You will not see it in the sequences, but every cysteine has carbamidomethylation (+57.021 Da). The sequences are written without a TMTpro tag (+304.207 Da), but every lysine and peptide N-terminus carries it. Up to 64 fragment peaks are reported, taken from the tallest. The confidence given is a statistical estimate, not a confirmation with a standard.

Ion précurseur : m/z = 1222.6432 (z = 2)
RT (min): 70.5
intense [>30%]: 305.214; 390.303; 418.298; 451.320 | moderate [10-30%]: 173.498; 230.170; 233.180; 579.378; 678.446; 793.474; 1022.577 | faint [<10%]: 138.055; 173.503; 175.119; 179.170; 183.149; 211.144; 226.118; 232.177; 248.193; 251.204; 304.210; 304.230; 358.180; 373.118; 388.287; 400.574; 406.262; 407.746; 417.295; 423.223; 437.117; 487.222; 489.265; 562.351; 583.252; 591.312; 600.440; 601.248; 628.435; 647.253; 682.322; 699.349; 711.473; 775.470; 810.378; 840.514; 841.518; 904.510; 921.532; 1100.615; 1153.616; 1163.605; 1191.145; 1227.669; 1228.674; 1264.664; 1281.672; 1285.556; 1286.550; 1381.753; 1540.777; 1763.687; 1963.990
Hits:
1. LPLM(ox)ECVQMTQDVQK | confident, 99%
Modified residues: oxidation on M4
Monoisotopic mass: 2443.2770 Da
Precursor mass error: -2.1 ppm
Backbone bonds with an ion: 12 of 14
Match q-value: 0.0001
Species: Rattus norvegicus
Identified fragments: 418.30 b1; 390.30 a1; 305.21 tag ion; 451.32 y1; 678.45 y3; 579.38 y2; 1022.58 y6; 793.47 y4; 628.44 b3; 562.35 y2-NH3; 1153.62 y7; 600.44 a3; 921.53 y5; 487.22 int. PLM(ox)E; 1281.67 y8; 647.25 int. PLM(ox)EC; 183.15 int. PL-CO; 358.18 int. PLM(ox); 711.47 b4-CH4SO; 211.14 int. PL; 904.51 b5; 1228.67 b8-CH4SO isotope; 775.47 b4; 840.51 b5-CH4SO; 437.12 int. M(ox)EC; 1227.67 b8-CH4SO; 1540.78 y10; 1163.61 b7

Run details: The sample originates from Rattus norvegicus. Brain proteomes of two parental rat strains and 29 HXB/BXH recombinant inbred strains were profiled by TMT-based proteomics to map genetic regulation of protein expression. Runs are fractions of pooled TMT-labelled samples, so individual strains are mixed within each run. Digestion protease: trypsin. Instrument: Orbitrap Fusion; fragmentation: HCD.